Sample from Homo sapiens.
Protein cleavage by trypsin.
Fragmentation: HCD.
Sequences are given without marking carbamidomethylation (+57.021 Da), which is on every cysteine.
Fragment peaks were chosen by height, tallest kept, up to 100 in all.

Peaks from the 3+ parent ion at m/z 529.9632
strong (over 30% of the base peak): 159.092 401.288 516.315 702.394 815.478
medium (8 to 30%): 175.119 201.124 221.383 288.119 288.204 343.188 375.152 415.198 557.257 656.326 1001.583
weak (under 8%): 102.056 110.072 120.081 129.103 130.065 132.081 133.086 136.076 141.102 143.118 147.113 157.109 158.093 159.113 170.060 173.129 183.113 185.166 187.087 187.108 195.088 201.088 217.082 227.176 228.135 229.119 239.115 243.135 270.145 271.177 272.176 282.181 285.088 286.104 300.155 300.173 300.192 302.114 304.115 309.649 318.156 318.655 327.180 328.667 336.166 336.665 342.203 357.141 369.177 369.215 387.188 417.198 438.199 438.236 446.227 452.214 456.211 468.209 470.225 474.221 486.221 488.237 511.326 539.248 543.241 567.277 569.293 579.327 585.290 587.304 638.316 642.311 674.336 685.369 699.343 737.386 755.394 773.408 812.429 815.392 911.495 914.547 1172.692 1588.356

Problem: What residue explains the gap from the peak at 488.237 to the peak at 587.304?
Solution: The gap comes to 99.067. The residue that fits is valine (V), residue mass 99.068.

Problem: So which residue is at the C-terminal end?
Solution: Arginine, written R.

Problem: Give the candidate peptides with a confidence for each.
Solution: LSSEAVSVLWDLLR
Certainty: almost certain, 99%

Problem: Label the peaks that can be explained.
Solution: 102.056 -> E immonium; 157.109 -> y(1)-H2O; 158.093 -> y(1)-NH3; 159.092 -> W immonium; 159.113 -> VS-CO internal; 173.129 -> a(2); 175.119 -> y(1); 183.113 -> b(2)-H2O; 187.108 -> VS internal; 201.088 -> EA internal; 201.124 -> b(2); 217.082 -> SE internal; 227.176 -> LL internal; 229.119 -> DL internal; 270.145 -> b(3)-H2O; 271.177 -> y(2)-NH3; 272.176 -> LW-CO internal; 282.181 -> SVL-H2O internal; 286.104 -> SSE-H2O internal; 288.119 -> SEA internal; 288.204 -> y(2); 300.155 -> EAV internal; 300.173 -> LW internal; 300.192 -> SVL internal; 302.114 -> WD internal; 304.115 -> SSE internal; 342.203 -> DLL internal; 343.188 -> y(5)-NH3++; 375.152 -> SSEA internal; 387.188 -> SEAV internal; 401.288 -> y(3); 415.198 -> LWD internal; 417.198 -> b(4); 470.225 -> b(5)-H2O; 488.237 -> b(5); 516.315 -> y(4); 569.293 -> b(6)-H2O; 587.304 -> b(6); 656.326 -> b(7)-H2O; 674.336 -> b(7); 685.369 -> y(5)-NH3; 702.394 -> y(5); 755.394 -> b(8)-H2O; 773.408 -> b(8); 815.478 -> y(6); 914.547 -> y(7); 1001.583 -> y(8)